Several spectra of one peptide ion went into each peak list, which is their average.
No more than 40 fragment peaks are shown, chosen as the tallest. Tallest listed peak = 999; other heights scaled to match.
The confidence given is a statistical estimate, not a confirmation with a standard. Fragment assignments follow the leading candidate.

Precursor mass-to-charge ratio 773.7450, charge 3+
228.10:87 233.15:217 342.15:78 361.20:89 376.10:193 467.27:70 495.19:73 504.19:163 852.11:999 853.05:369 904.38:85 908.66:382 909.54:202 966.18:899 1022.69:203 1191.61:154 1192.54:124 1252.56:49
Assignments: y10 at 1191.61, y16 2+ at 852.11, y17 2+ +I at 908.66, y18 2+ +D at 966.18, y19 2+ +I at 1022.69, b5 at 504.19, a4 at 361.20, y10 M+1 at 1192.54
Call: GAFIDIGGINGLLHVSQISHDR (confidence 60%)

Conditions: Taxon: Zea mays. Peptide fragmentation: HCD. Fragments were measured at unit resolution, so match them within 0.5 m/z.